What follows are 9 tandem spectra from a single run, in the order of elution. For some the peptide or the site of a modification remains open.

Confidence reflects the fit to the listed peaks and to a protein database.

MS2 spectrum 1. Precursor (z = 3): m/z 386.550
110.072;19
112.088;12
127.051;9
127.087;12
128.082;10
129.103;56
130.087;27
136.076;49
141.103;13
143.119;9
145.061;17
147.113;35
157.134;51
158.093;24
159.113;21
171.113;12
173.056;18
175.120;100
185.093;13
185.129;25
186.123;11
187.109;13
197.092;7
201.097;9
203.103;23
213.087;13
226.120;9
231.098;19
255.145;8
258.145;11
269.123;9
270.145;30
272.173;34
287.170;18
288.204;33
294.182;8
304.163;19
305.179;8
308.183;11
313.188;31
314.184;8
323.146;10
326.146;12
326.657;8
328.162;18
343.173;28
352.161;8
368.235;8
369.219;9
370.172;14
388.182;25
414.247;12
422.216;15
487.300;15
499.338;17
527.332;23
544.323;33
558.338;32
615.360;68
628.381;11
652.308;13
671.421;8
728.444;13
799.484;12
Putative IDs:
* DGSVAIASK(cam)PR, 70%
Observed mass: 1156.628 Da
Peak labels:
110.072;19 <unknown>
112.088;12 <immonium R-NH3>
127.051;9 <unknown>
127.087;12 <unknown>
128.082;10 <unknown>
129.103;56 <unknown>
130.087;27 <unknown>
136.076;49 <unknown>
141.103;13 <unknown>
143.119;9 <unknown>
145.061;17 <a2>
147.113;35 <unknown>
157.134;51 <unknown>
158.093;24 <y1-NH3>
159.113;21 <unknown>
171.113;12 <unknown>
173.056;18 <b2>
175.120;100 <y1>
185.093;13 <unknown>
185.129;25 <unknown>
186.123;11 <unknown>
187.109;13 <unknown>
197.092;7 <unknown>
201.097;9 <unknown>
203.103;23 <unknown>
213.087;13 <unknown>
226.120;9 <unknown>
231.098;19 <unknown>
255.145;8 <y2-NH3>
258.145;11 <int(SVA)>
269.123;9 <unknown>
270.145;30 <unknown>
272.173;34 <y2>
287.170;18 <unknown>
288.204;33 <unknown>
294.182;8 <unknown>
304.163;19 <unknown>
305.179;8 <unknown>
308.183;11 <y5²⁺>
313.188;31 <unknown>
314.184;8 <unknown>
323.146;10 <unknown>
326.146;12 <unknown>
326.657;8 <unknown>
328.162;18 <unknown>
343.173;28 <unknown>
352.161;8 <unknown>
368.235;8 <unknown>
369.219;9 <unknown>
370.172;14 <unknown>
388.182;25 <unknown>
414.247;12 <unknown>
422.216;15 <unknown>
487.300;15 <unknown>
499.338;17 <unknown>
527.332;23 <unknown>
544.323;33 <y4>
558.338;32 <unknown>
615.360;68 <y5>
628.381;11 <unknown>
652.308;13 <unknown>
671.421;8 <unknown>
728.444;13 <y6>
799.484;12 <y7>

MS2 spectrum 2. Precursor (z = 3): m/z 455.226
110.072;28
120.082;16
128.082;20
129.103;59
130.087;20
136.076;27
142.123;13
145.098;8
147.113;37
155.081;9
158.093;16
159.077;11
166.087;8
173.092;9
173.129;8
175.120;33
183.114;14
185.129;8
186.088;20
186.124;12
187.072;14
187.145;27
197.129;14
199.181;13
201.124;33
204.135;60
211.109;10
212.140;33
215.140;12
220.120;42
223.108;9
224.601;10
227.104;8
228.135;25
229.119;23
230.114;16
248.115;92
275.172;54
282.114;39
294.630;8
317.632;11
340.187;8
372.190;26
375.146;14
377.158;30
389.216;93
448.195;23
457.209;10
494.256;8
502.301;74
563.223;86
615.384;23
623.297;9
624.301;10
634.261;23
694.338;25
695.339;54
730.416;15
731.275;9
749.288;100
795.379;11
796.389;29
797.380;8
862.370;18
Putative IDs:
* QHE(-h2o)ADADLINAGK, 50%
* QHEAD(-h2o)ADLINAGK, 30%
Same sequence; the site is what is uncertain.
Observed mass: 1362.656 Da
Peak labels, taking the likeliest candidate:
110.072;28 <immonium H>
120.082;16 <unknown>
128.082;20 <unknown>
129.103;59 <y1-H2O>
130.087;20 <y1-NH3>
136.076;27 <unknown>
142.123;13 <unknown>
145.098;8 <unknown>
147.113;37 <y1>
155.081;9 <unknown>
158.093;16 <int(NA-CO)>
159.077;11 <int(AD-CO)>
166.087;8 <unknown>
173.092;9 <unknown>
173.129;8 <unknown>
175.120;33 <unknown>
183.114;14 <unknown>
185.129;8 <unknown>
186.088;20 <int(NA)>
186.124;12 <y2-H2O>
187.072;14 <int(AD)>
187.145;27 <unknown>
197.129;14 <unknown>
199.181;13 <unknown>
201.124;33 <int(DL-CO)>
204.135;60 <y2>
211.109;10 <unknown>
212.140;33 <unknown>
215.140;12 <unknown>
220.120;42 <unknown>
223.108;9 <unknown>
224.601;10 <b4²⁺>
227.104;8 <unknown>
228.135;25 <int(IN)>
229.119;23 <int(DL)>
230.114;16 <unknown>
248.115;92 <b2-H2O>
275.172;54 <y3>
282.114;39 <b5²⁺>
294.630;8 <unknown>
317.632;11 <b6²⁺>
340.187;8 <unknown>
372.190;26 <y4-NH3>
375.146;14 <b7²⁺>
377.158;30 <b3>
389.216;93 <y4>
448.195;23 <b4>
457.209;10 <unknown>
494.256;8 <y10²⁺>
502.301;74 <y5>
563.223;86 <b5>
615.384;23 <y6>
623.297;9 <unknown>
624.301;10 <unknown>
634.261;23 <b6>
694.338;25 <unknown>
695.339;54 <unknown>
730.416;15 <y7>
731.275;9 <b7-H2O>
749.288;100 <b7>
795.379;11 <unknown>
796.389;29 <unknown>
797.380;8 <unknown>
862.370;18 <b8>

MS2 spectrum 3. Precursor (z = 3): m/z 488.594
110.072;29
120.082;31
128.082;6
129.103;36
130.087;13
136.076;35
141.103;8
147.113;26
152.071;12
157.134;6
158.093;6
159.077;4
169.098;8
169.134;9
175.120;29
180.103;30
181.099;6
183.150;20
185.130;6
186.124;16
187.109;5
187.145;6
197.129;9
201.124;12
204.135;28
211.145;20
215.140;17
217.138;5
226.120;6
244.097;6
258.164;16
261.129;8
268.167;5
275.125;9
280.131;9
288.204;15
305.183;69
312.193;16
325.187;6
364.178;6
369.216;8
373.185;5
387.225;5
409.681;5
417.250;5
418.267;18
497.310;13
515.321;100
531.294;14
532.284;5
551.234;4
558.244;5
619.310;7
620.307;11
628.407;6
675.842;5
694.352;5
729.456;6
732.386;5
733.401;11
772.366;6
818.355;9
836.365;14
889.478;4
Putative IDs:
* IM(ox)EK(cam)C(cam)TLPLTGK, 55%
* IM(ox)E(cam)KC(cam)TLPLTGK, 15%
Same sequence; the site is what is uncertain.
Observed mass: 1462.760 Da
Peak labels, taking the likeliest candidate:
110.072;29 <unknown>
120.082;31 <unknown>
128.082;6 <unknown>
129.103;36 <y1-H2O>
130.087;13 <y1-NH3>
136.076;35 <unknown>
141.103;8 <unknown>
147.113;26 <y1>
152.071;12 <unknown>
157.134;6 <unknown>
158.093;6 <unknown>
159.077;4 <int(TG)>
169.098;8 <unknown>
169.134;9 <unknown>
175.120;29 <unknown>
180.103;30 <unknown>
181.099;6 <unknown>
183.150;20 <int(LP-CO)>
185.130;6 <unknown>
186.124;16 <y2-H2O>
187.109;5 <y2-NH3>
187.145;6 <int(TL-CO)>
197.129;9 <b2-CH4SO>
201.124;12 <y4-NH3²⁺>
204.135;28 <y2>
211.145;20 <int(LP)>
215.140;17 <int(TL)>
217.138;5 <unknown>
226.120;6 <unknown>
244.097;6 <unknown>
258.164;16 <y5²⁺>
261.129;8 <b2>
268.167;5 <unknown>
275.125;9 <unknown>
280.131;9 <unknown>
288.204;15 <unknown>
305.183;69 <y3>
312.193;16 <int(TLP)>
325.187;6 <unknown>
364.178;6 <unknown>
369.216;8 <int(PLTG)>
373.185;5 <unknown>
387.225;5 <unknown>
409.681;5 <b6-H2O²⁺>
417.250;5 <unknown>
418.267;18 <y4>
497.310;13 <y5-H2O>
515.321;100 <y5>
531.294;14 <unknown>
532.284;5 <unknown>
551.234;4 <unknown>
558.244;5 <unknown>
619.310;7 <unknown>
620.307;11 <unknown>
628.407;6 <y6>
675.842;5 <y11²⁺>
694.352;5 <unknown>
729.456;6 <y7>
732.386;5 <precursor²⁺>
733.401;11 <unknown>
772.366;6 <b6-CH4SO>
818.355;9 <b6-H2O>
836.365;14 <b6>
889.478;4 <y8>

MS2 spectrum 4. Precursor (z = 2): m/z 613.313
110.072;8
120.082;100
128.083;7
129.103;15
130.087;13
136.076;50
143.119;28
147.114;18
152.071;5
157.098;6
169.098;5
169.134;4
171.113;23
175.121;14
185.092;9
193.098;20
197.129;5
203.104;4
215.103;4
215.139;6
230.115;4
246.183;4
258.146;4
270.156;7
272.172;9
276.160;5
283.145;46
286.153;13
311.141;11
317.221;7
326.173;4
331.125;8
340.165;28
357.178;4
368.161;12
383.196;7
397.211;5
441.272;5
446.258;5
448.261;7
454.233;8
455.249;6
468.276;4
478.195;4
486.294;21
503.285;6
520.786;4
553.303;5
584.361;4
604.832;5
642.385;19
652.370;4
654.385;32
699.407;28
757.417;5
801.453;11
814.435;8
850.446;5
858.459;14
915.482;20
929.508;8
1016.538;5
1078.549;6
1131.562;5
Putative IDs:
* FYTDPVE(cam)AVK, 65%
* FYTD(cam)PVEAVK, 5%
Same sequence; the site is what is uncertain.
Observed mass: 1224.611 Da
Peak labels, taking the likeliest candidate:
110.072;8 <unknown>
120.082;100 <immonium F>
128.083;7 <unknown>
129.103;15 <y1-H2O>
130.087;13 <y1-NH3>
136.076;50 <immonium Y>
143.119;28 <int(AV-CO)>
147.114;18 <y1>
152.071;5 <unknown>
157.098;6 <unknown>
169.098;5 <unknown>
169.134;4 <int(PV-CO)>
171.113;23 <int(AV)>
175.121;14 <unknown>
185.092;9 <unknown>
193.098;20 <unknown>
197.129;5 <int(PV)>
203.104;4 <unknown>
215.103;4 <unknown>
215.139;6 <unknown>
230.115;4 <unknown>
246.183;4 <y2>
258.146;4 <unknown>
270.156;7 <unknown>
272.172;9 <unknown>
276.160;5 <unknown>
283.145;46 <a2>
286.153;13 <unknown>
311.141;11 <b2>
317.221;7 <y3>
326.173;4 <unknown>
331.125;8 <unknown>
340.165;28 <unknown>
357.178;4 <int(VE(cam)A)>
368.161;12 <unknown>
383.196;7 <int(PVE(cam))>
397.211;5 <unknown>
441.272;5 <unknown>
446.258;5 <unknown>
448.261;7 <unknown>
454.233;8 <int(PVE(cam)A)>
455.249;6 <unknown>
468.276;4 <unknown>
478.195;4 <unknown>
486.294;21 <unknown>
503.285;6 <y4>
520.786;4 <unknown>
553.303;5 <int(PVE(cam)AV)>
584.361;4 <unknown>
604.832;5 <unknown>
642.385;19 <unknown>
652.370;4 <unknown>
654.385;32 <unknown>
699.407;28 <y6>
757.417;5 <unknown>
801.453;11 <unknown>
814.435;8 <y7>
850.446;5 <unknown>
858.459;14 <unknown>
915.482;20 <y8>
929.508;8 <unknown>
1016.538;5 <unknown>
1078.549;6 <y9>
1131.562;5 <unknown>

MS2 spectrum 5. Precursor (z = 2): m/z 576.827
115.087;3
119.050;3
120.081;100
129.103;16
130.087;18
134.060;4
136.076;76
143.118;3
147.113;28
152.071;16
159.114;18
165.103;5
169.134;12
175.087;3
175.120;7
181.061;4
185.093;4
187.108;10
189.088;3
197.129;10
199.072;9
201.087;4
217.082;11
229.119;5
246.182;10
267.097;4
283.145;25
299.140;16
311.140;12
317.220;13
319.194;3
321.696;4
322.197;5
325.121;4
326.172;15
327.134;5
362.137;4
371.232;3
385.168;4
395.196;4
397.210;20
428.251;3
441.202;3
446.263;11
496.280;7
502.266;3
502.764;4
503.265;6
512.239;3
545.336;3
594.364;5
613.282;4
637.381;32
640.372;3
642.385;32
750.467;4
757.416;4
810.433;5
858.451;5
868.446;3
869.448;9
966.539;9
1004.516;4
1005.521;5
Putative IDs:
* SVSELP(ox)IVHR, 15%
* SVSELPIVH(ox)R, 10%
Same sequence; the site is what is uncertain.
Observed mass: 1151.639 Da
Peak labels, taking the likeliest candidate:
115.087;3 <unknown>
119.050;3 <unknown>
120.081;100 <unknown>
129.103;16 <unknown>
130.087;18 <unknown>
134.060;4 <unknown>
136.076;76 <unknown>
143.118;3 <unknown>
147.113;28 <unknown>
152.071;16 <unknown>
159.114;18 <a2>
165.103;5 <unknown>
169.134;12 <unknown>
175.087;3 <unknown>
175.120;7 <y1>
181.061;4 <unknown>
185.093;4 <unknown>
187.108;10 <b2>
189.088;3 <unknown>
197.129;10 <unknown>
199.072;9 <unknown>
201.087;4 <unknown>
217.082;11 <unknown>
229.119;5 <unknown>
246.182;10 <unknown>
267.097;4 <unknown>
283.145;25 <unknown>
299.140;16 <unknown>
311.140;12 <unknown>
317.220;13 <unknown>
319.194;3 <y5²⁺>
321.696;4 <unknown>
322.197;5 <unknown>
325.121;4 <unknown>
326.172;15 <unknown>
327.134;5 <unknown>
362.137;4 <unknown>
371.232;3 <unknown>
385.168;4 <unknown>
395.196;4 <unknown>
397.210;20 <unknown>
428.251;3 <unknown>
441.202;3 <unknown>
446.263;11 <unknown>
496.280;7 <unknown>
502.266;3 <unknown>
502.764;4 <unknown>
503.265;6 <unknown>
512.239;3 <unknown>
545.336;3 <unknown>
594.364;5 <unknown>
613.282;4 <unknown>
637.381;32 <y5>
640.372;3 <unknown>
642.385;32 <unknown>
750.467;4 <y6>
757.416;4 <unknown>
810.433;5 <unknown>
858.451;5 <unknown>
868.446;3 <unknown>
869.448;9 <unknown>
966.539;9 <y8>
1004.516;4 <unknown>
1005.521;5 <unknown>

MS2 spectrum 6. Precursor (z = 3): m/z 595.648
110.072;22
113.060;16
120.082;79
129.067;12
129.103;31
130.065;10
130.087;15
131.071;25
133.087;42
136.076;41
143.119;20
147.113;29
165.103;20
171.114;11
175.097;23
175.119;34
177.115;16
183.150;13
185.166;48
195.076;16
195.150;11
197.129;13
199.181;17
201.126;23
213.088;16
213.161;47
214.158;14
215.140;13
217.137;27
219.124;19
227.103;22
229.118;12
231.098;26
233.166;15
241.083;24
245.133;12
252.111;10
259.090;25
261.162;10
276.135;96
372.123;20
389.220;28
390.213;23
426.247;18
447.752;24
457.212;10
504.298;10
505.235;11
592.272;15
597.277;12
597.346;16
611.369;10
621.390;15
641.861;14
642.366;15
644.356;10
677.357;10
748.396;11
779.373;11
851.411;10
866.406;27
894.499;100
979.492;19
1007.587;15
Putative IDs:
* EEMIFQIPWK(cam)HAAK, 75%
Observed mass: 1783.922 Da
Peak labels:
110.072;22 <immonium H>
113.060;16 <unknown>
120.082;79 <immonium F>
129.067;12 <unknown>
129.103;31 <y1-H2O>
130.065;10 <unknown>
130.087;15 <y1-NH3>
131.071;25 <unknown>
133.087;42 <unknown>
136.076;41 <unknown>
143.119;20 <unknown>
147.113;29 <y1>
165.103;20 <unknown>
171.114;11 <unknown>
175.097;23 <unknown>
175.119;34 <unknown>
177.115;16 <unknown>
183.150;13 <unknown>
185.166;48 <unknown>
195.076;16 <unknown>
195.150;11 <unknown>
197.129;13 <unknown>
199.181;17 <unknown>
201.126;23 <y2-NH3>
213.088;16 <unknown>
213.161;47 <unknown>
214.158;14 <unknown>
215.140;13 <unknown>
217.137;27 <unknown>
219.124;19 <unknown>
227.103;22 <unknown>
229.118;12 <unknown>
231.098;26 <a2>
233.166;15 <unknown>
241.083;24 <b2-H2O>
245.133;12 <unknown>
252.111;10 <unknown>
259.090;25 <b2>
261.162;10 <unknown>
276.135;96 <unknown>
372.123;20 <b3-H2O>
389.220;28 <int(IFQ)>
390.213;23 <unknown>
426.247;18 <y4>
447.752;24 <y7²⁺>
457.212;10 <unknown>
504.298;10 <y8²⁺>
505.235;11 <unknown>
592.272;15 <unknown>
597.277;12 <unknown>
597.346;16 <unknown>
611.369;10 <y5>
621.390;15 <unknown>
641.861;14 <y10²⁺>
642.366;15 <y10²⁺ isotope>
644.356;10 <unknown>
677.357;10 <int(PWK(cam)HA)>
748.396;11 <int(PWK(cam)HAA)>
779.373;11 <unknown>
851.411;10 <unknown>
866.406;27 <unknown>
894.499;100 <y7>
979.492;19 <unknown>
1007.587;15 <y8>

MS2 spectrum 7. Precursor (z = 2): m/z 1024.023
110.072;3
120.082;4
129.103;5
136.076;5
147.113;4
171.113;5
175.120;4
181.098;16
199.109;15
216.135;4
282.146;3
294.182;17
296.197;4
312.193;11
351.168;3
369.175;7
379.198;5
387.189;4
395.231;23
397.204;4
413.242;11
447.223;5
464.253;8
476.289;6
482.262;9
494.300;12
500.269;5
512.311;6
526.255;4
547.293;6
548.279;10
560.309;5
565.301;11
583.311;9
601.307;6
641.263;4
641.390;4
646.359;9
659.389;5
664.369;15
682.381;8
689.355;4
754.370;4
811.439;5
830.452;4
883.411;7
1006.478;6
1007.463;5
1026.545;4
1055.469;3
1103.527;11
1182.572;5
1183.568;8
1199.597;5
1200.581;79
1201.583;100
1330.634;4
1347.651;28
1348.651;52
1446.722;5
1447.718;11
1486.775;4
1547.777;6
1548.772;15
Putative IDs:
* STPTLTVFPPSTEELQGN(deam)K, 70%
* STPTLTVFPPSTEELQ(deam)GNK, 30%
Same sequence; the site is what is uncertain.
Observed mass: 2046.031 Da
Peak labels, taking the likeliest candidate:
110.072;3 <unknown>
120.082;4 <immonium F>
129.103;5 <y1-H2O>
136.076;5 <unknown>
147.113;4 <y1>
171.113;5 <unknown>
175.120;4 <unknown>
181.098;16 <unknown>
199.109;15 <unknown>
216.135;4 <unknown>
282.146;3 <int(PPS)>
294.182;17 <int(PTL-H2O)>
296.197;4 <unknown>
312.193;11 <int(PTL)>
351.168;3 <unknown>
369.175;7 <b4-H2O>
379.198;5 <unknown>
387.189;4 <b4>
395.231;23 <unknown>
397.204;4 <unknown>
413.242;11 <int(TPTL)>
447.223;5 <y4>
464.253;8 <unknown>
476.289;6 <unknown>
482.262;9 <b5-H2O>
494.300;12 <unknown>
500.269;5 <b5>
512.311;6 <int(PTLTV)>
526.255;4 <unknown>
547.293;6 <unknown>
548.279;10 <unknown>
560.309;5 <y5>
565.301;11 <unknown>
583.311;9 <b6-H2O>
601.307;6 <unknown>
641.263;4 <unknown>
641.390;4 <unknown>
646.359;9 <unknown>
659.389;5 <unknown>
664.369;15 <unknown>
682.381;8 <b7-H2O>
689.355;4 <y6>
754.370;4 <unknown>
811.439;5 <unknown>
830.452;4 <unknown>
883.411;7 <unknown>
1006.478;6 <y9>
1007.463;5 <unknown>
1026.545;4 <unknown>
1055.469;3 <unknown>
1103.527;11 <y10>
1182.572;5 <y11-H2O>
1183.568;8 <y11-NH3>
1199.597;5 <unknown>
1200.581;79 <y11>
1201.583;100 <y11 isotope>
1330.634;4 <y12-NH3>
1347.651;28 <y12>
1348.651;52 <unknown>
1446.722;5 <y13>
1447.718;11 <unknown>
1486.775;4 <unknown>
1547.777;6 <y14>
1548.772;15 <unknown>

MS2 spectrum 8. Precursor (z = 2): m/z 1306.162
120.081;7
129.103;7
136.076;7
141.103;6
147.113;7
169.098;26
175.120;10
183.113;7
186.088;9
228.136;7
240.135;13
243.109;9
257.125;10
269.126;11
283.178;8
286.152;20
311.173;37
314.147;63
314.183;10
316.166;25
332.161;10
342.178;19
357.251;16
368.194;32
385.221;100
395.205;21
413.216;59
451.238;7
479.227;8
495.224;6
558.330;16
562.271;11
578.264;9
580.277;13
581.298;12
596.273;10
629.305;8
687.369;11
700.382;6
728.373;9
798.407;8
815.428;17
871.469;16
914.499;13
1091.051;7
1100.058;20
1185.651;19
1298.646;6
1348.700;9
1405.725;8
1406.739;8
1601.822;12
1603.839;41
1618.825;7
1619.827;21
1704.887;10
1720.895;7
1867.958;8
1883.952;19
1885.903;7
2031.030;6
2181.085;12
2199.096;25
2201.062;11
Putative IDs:
* AGGAGVPAFYTP(ox)TGYGTLVQEGGSPIK, 70%
Observed mass: 2610.309 Da
Peak labels:
120.081;7 <immonium F>
129.103;7 <y1-H2O>
136.076;7 <immonium Y>
141.103;6 <int(PA-CO)>
147.113;7 <y1>
169.098;26 <int(PA)>
175.120;10 <unknown>
183.113;7 <unknown>
186.088;9 <b3>
228.136;7 <int(VQ)>
240.135;13 <unknown>
243.109;9 <int(GGAG)>
257.125;10 <b4>
269.126;11 <unknown>
283.178;8 <unknown>
286.152;20 <a5>
311.173;37 <unknown>
314.147;63 <b5>
314.183;10 <unknown>
316.166;25 <int(PAF)>
332.161;10 <unknown>
342.178;19 <unknown>
357.251;16 <y3>
368.194;32 <unknown>
385.221;100 <a6>
395.205;21 <b6-H2O>
413.216;59 <b6>
451.238;7 <unknown>
479.227;8 <int(PAFY)>
495.224;6 <unknown>
558.330;16 <y6>
562.271;11 <unknown>
578.264;9 <unknown>
580.277;13 <int(PAFYT)>
581.298;12 <b8>
596.273;10 <unknown>
629.305;8 <unknown>
687.369;11 <y7>
700.382;6 <a9>
728.373;9 <b9>
798.407;8 <y8-NH3>
815.428;17 <y8>
871.469;16 <unknown>
914.499;13 <y9>
1091.051;7 <y21-H2O²⁺>
1100.058;20 <y21²⁺>
1185.651;19 <y12>
1298.646;6 <unknown>
1348.700;9 <y13>
1405.725;8 <y14>
1406.739;8 <y14 isotope>
1601.822;12 <y16-H2O>
1603.839;41 <unknown>
1618.825;7 <unknown>
1619.827;21 <y16>
1704.887;10 <unknown>
1720.895;7 <y17>
1867.958;8 <unknown>
1883.952;19 <y18>
1885.903;7 <unknown>
2031.030;6 <y19>
2181.085;12 <y21-H2O>
2199.096;25 <y21>
2201.062;11 <unknown>

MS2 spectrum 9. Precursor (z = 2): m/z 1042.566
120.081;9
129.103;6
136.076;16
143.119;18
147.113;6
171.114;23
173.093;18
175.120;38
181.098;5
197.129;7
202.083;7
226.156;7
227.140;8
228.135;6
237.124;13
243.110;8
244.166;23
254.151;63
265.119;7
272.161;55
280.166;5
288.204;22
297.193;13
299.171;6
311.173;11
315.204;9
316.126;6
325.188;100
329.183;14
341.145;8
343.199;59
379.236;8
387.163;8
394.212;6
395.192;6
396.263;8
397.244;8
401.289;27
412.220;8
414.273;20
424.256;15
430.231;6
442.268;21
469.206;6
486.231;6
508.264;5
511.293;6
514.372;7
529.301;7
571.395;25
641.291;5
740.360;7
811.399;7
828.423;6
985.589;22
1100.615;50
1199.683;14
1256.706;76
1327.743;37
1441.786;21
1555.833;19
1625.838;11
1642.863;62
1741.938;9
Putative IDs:
* GLTAVSNNAGVDN(-nh3)FGLGLLLR, 70%
Observed mass: 2083.117 Da
Peak labels:
120.081;9 <immonium F>
129.103;6 <unknown>
136.076;16 <unknown>
143.119;18 <a2>
147.113;6 <unknown>
171.114;23 <b2>
173.093;18 <int(TA)>
175.120;38 <y1>
181.098;5 <unknown>
197.129;7 <unknown>
202.083;7 <int(SN)>
226.156;7 <unknown>
227.140;8 <unknown>
228.135;6 <int(AGV)>
237.124;13 <unknown>
243.110;8 <int(NAG)>
244.166;23 <a3>
254.151;63 <b3-H2O>
265.119;7 <unknown>
272.161;55 <b3>
280.166;5 <unknown>
288.204;22 <y2>
297.193;13 <unknown>
299.171;6 <unknown>
311.173;11 <unknown>
315.204;9 <a4>
316.126;6 <int(SNN)>
325.188;100 <b4-H2O>
329.183;14 <unknown>
341.145;8 <unknown>
343.199;59 <b4>
379.236;8 <unknown>
387.163;8 <int(SNNA)>
394.212;6 <unknown>
395.192;6 <unknown>
396.263;8 <unknown>
397.244;8 <unknown>
401.289;27 <y3>
412.220;8 <unknown>
414.273;20 <a5>
424.256;15 <b5-H2O>
430.231;6 <unknown>
442.268;21 <b5>
469.206;6 <unknown>
486.231;6 <unknown>
508.264;5 <unknown>
511.293;6 <b6-H2O>
514.372;7 <y4>
529.301;7 <b6>
571.395;25 <y5>
641.291;5 <unknown>
740.360;7 <b8-NH3>
811.399;7 <b9-NH3>
828.423;6 <b9>
985.589;22 <y9>
1100.615;50 <y10>
1199.683;14 <y11>
1256.706;76 <y12>
1327.743;37 <y13>
1441.786;21 <y14>
1555.833;19 <y15>
1625.838;11 <y16-NH3>
1642.863;62 <y16>
1741.938;9 <y17>

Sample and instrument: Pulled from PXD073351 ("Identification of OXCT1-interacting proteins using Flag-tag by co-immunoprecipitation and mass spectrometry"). Sample from Homo sapiens. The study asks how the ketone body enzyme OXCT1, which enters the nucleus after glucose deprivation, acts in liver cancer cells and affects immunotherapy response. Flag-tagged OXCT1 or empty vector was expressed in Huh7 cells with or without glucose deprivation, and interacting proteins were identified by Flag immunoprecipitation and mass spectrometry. Flag immunoprecipitation from Huh7 cells, Flag peptide elution, SDS-PAGE with Coomassie staining, band excision, TCEP reduction, iodoacetamide alkylation, in-gel trypsin digestion; LC-MS/MS on Q Exactive HF-X. Recorded for this sample: strain: Huh7; material: cells; extract: Flag immunoprecipitate, in-gel trypsin digest. The proteins had been digested by trypsin. Note that the data were acquired on Q Exactive HF-X with HCD fragmentation.